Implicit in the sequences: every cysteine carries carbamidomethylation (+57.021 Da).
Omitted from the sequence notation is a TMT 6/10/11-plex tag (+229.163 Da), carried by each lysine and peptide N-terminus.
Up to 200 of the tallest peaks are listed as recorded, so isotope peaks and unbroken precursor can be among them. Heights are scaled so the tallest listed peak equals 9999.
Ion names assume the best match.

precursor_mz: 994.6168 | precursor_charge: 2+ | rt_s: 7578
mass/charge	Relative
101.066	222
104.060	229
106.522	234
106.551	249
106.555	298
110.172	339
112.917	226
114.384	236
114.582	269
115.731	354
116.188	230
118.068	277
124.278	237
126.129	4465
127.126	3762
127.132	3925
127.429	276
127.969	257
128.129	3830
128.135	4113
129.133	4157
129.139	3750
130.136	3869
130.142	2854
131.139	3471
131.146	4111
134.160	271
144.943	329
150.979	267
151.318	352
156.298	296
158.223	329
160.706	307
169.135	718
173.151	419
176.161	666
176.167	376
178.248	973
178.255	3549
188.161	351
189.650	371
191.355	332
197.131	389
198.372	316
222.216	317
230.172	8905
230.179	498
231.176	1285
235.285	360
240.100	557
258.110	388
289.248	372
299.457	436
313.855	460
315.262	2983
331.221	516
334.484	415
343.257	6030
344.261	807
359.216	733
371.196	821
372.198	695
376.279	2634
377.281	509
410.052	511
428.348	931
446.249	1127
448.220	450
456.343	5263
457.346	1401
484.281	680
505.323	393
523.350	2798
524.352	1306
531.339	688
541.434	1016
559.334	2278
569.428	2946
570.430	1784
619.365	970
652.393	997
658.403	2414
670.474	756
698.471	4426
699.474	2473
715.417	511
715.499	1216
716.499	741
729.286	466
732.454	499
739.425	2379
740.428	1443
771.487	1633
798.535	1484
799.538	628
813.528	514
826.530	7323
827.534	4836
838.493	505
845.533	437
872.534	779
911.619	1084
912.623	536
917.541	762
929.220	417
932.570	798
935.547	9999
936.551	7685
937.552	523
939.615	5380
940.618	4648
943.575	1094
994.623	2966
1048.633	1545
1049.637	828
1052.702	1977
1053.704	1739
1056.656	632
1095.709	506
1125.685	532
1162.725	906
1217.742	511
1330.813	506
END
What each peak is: 376.28 [y1+], 505.32 [y2+], 619.37 [y3+], 732.45 [y4+], 845.53 [y5+], 932.57 [y6+], 1217.74 [y9+], 359.22 [b1+], 446.25 [b2+], 559.33 [b3+], 658.40 [b4+], 771.49 [b5+], 872.53 [b6+], 943.58 [b7+], 1056.66 [b8+], 1125.69 [b9-H2O+], 331.22 [a1+], 531.34 [a3+], 230.17 [cleaved tag], 126.13 [reporter ion], 127.13 [reporter ion], 127.13 [reporter ion], 128.13 [reporter ion], 128.14 [reporter ion], 129.13 [reporter ion], 129.14 [reporter ion], 130.14 [reporter ion], 130.14 [reporter ion], 131.14 [reporter ion], 131.15 [reporter ion], 231.18 [cleaved tag M+1], 377.28 [y1+ M+1]
Best match: ESLVITAISLINEK, probability 99%
Elemental formula: C84[13C]8H160N18[15N]2O27
Calculated monoisotopic mass: 1987.1971 Da
Precursor error: +11.0 ppm
Explained intensity: 37%
Cleavages seen: 13 of 13
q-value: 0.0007
Protein's organism: Desulfitobacterium hafniense
Measured neutral mass: 1987.219 Da
Probable co-eluting peptide: LLLEQLIPVSEFK/2 at m/z 994.12, with 456.34 [b2+], 523.35 [y2+], 569.43 [b3+], 652.39 [y3+], 698.47 [b4+], 739.43 [y4+], 826.53 [b5+], 838.49 [y5+], 935.55 [y6+], 939.62 [b6+], 1048.63 [y7+], 1052.70 [b7+]

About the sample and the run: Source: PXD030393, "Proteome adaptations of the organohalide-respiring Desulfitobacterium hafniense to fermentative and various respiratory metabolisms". The biological source of the sample is Desulfitobacterium hafniense DCB-2. Recorded for this sample: strain: DCB-2; material: cells; extract: OFF-Gel peptide fraction; fraction: 02. The sample was digested using trypsin. Acquisition: HCD on Orbitrap Fusion Lumos.